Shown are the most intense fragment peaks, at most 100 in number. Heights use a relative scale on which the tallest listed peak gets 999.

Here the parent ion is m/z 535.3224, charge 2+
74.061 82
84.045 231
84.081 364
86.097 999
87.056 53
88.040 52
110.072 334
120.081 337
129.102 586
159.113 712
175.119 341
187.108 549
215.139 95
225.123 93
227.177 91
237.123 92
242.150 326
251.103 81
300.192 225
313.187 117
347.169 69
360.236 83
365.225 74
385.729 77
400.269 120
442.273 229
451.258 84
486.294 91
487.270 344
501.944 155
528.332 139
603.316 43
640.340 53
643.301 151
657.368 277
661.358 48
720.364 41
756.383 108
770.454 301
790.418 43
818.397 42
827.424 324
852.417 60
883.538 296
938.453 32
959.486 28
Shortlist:
  SVLLEQPRK, 99%
Modifications: none
Precursor mass error: +1.0 ppm
Share of listed intensity explained: 58%
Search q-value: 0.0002
Protein match: Integrator complex subunit 13 (IntS13, Q8QZV7)
Position in protein: 359-367
Measured neutral mass: 1068.630 Da
Residues whose order the peaks leave open: S1-V2, P7-K9
Peaks accounted for:
* 84.05 = Imm-E-H2O
* 84.08 = Imm-K-NH3
* 86.10 = Imm-L/I
* 129.10 = y1-H2O
* 159.11 = a2
* 187.11 = b2
* 227.18 = internal LL
* 300.19 = b3
* 385.73 = y6²⁺
* 400.27 = y3
* 442.27 = y7²⁺
* 528.33 = y4
* 640.34 = y5-NH3
* 657.37 = y5
* 770.45 = y6
* 883.54 = y7

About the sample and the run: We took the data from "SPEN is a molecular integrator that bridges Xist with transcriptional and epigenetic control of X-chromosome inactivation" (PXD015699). Taxonomy: Mus musculus. Nuclear extracts from 50 million cells, sonication and Benzonase digestion, overnight GFP-trap magnetic agarose immunoprecipitation, five washes. Sample conditions: material: nuclear extract; extract: GFP-trap immunoprecipitate. Digested with trypsin. Acquisition: HCD on Q Exactive HF-X.